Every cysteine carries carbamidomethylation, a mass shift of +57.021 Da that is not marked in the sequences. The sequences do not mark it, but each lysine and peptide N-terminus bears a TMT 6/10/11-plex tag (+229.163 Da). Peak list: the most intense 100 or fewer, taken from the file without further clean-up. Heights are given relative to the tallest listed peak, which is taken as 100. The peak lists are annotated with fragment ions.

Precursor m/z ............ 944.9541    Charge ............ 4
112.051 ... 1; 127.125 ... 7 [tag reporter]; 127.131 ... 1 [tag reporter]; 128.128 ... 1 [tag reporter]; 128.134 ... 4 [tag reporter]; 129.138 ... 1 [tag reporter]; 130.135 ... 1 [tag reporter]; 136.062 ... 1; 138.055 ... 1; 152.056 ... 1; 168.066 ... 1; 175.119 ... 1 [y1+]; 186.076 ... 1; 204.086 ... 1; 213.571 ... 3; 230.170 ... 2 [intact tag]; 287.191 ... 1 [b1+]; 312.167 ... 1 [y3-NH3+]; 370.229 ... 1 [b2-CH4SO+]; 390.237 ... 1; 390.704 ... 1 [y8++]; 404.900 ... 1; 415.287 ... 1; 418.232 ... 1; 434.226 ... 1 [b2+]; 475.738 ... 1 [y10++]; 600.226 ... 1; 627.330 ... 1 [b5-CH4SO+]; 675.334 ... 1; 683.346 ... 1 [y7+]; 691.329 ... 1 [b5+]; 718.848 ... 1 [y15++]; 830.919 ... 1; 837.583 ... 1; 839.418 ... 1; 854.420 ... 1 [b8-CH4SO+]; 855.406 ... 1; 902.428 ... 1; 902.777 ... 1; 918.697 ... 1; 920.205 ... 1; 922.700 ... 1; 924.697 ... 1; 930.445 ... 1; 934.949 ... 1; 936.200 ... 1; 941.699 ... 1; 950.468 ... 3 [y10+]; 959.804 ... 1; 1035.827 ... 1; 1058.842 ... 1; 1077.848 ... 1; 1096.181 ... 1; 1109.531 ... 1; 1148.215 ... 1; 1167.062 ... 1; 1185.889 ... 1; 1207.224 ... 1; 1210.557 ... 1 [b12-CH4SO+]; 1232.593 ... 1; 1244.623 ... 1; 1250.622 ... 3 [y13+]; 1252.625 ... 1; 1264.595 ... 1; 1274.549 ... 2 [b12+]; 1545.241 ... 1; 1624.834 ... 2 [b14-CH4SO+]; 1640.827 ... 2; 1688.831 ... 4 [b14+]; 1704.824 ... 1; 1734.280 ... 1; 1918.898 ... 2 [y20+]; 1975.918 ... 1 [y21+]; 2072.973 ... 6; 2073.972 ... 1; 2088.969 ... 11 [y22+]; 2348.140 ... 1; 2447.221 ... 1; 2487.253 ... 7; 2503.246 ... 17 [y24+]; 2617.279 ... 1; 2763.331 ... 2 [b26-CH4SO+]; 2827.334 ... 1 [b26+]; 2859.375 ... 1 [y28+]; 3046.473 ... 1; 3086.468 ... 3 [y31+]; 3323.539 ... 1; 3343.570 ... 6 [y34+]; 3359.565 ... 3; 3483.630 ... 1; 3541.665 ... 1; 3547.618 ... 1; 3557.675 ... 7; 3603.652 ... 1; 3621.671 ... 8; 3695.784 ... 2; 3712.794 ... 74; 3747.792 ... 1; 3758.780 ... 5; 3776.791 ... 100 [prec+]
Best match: GM(+15.99)P(+15.99)GSP(+15.99)GGPGSDGKP(+15.99)GPP(+15.99)GSQGESGRP(+15.99)GPP(+15.99)GPSGPR
Posterior probability: 0.25
Close rivals: GMP(+15.99)GSP(+15.99)GGP(+15.99)GSDGKP(+15.99)GP(+15.99)PGSQGESGRP(+15.99)GPP(+15.99)GPSGPR, 0.05; other, 0.70
Same sequence; the site is what is uncertain.
Observed mass: 3775.787 Da

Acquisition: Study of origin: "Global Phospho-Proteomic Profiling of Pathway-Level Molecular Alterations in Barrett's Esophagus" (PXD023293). The sample analysed here came from Homo sapiens. Proteins were digested with trypsin. The instrument used was Q Exactive HF-X. Peaks come from MaxQuant's processed lists, in which most multiply charged fragments are given as 1+.